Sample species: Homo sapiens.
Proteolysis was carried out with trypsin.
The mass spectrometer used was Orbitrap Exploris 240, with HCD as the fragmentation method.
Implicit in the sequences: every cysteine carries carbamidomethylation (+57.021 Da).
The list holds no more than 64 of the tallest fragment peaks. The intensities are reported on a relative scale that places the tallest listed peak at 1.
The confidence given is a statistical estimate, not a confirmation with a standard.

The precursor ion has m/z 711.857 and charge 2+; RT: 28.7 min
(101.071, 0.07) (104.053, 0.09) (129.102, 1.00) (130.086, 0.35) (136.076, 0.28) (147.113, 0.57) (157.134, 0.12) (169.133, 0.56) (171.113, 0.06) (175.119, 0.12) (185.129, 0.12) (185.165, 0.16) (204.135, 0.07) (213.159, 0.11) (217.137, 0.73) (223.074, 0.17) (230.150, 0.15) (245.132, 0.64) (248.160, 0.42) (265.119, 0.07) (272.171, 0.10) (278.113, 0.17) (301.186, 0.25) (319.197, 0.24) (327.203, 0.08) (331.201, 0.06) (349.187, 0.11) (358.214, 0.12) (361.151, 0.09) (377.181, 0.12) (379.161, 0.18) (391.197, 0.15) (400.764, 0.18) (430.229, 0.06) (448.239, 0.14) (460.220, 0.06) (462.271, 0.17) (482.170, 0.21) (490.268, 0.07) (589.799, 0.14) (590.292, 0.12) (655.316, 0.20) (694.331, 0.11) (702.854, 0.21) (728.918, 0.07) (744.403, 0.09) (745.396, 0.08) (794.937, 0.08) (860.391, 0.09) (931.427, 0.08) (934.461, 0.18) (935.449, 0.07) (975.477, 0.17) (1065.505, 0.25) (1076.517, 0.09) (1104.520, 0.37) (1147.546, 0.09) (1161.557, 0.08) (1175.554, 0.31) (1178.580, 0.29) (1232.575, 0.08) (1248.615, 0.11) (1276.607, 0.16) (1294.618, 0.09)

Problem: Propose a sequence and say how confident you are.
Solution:
* LMLMSRNEEATK, 99%

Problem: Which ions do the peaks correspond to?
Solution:
y1	147.113
y2	248.160
y3	319.197
y4	448.239
y8	934.461
y9	1065.505
y10	1178.580
y10++	589.799
y11++	655.316
b2	245.132
b3	358.214
b8	975.477
b9	1104.520
b10	1175.554
b11	1276.607
y1-H2O	129.102
y1-NH3	130.086
y2-H2O	230.150
y3-H2O	301.186
y4-H2O	430.229
y10-NH3	1161.557
a2	217.137
a9	1076.517
a11	1248.615
precursor-H2O++	702.854
immonium M	104.053

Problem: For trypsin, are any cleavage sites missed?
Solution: Cleavage was missed after R6, for a total of 1.

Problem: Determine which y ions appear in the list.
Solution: y1, y2, y3, y4, y8, y9, y10 and y11.

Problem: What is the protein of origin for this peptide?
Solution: RNA-binding protein FXR1 (FXR1, P51114), residues 196 to 207.